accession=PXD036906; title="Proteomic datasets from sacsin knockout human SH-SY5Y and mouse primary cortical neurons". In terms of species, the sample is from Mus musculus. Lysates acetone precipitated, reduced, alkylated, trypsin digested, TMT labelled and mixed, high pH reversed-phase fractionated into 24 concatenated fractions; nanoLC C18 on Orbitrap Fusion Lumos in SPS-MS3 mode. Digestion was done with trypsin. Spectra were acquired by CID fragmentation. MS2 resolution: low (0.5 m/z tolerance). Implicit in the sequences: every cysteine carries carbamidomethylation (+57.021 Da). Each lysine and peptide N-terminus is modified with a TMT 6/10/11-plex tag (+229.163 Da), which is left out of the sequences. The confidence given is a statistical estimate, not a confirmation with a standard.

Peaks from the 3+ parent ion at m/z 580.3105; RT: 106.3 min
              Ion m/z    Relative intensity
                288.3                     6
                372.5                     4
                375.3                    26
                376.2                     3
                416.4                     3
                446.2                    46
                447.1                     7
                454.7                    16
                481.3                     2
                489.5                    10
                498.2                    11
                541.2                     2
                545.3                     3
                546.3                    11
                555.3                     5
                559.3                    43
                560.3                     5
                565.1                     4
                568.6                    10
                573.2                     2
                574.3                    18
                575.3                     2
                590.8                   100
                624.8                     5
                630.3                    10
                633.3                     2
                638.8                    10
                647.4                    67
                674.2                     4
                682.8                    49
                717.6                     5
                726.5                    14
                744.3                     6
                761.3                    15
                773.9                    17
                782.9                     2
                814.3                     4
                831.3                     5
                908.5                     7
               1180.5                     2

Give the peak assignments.
288.3: y2, 375.3: y3, 446.2: y4, 559.3: y5, 630.3: y6, 744.3: y7, 831.3: y8, 416.4: y8++, 545.3: b3, 761.3: b5, 908.5: b6, 454.7: b6++, 498.2: b7++, 555.3: b8++, 1180.5: b9, 590.8: b9++, 647.4: b10++, 682.8: b11++, 726.5: b12++, 782.9: b13++, 541.2: y5-H2O, 814.3: y8-NH3, 546.3: b8-H2O++, 773.9: b13-H2O++, 489.5: y9++ or b7-H2O++, 638.8: b10-H2O++ or b10-NH3++, 574.3: prec-H2O+++, 376.2: y3 13C, 447.1: y4 13C, 560.3: y5 13C

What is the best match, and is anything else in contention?
1. SIDSEFSNAIASIR [confident]

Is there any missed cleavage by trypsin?
Missed sites: 0.

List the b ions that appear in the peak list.
b3, b5, b6, b7, b8, b9, b10, b11, b12 and b13.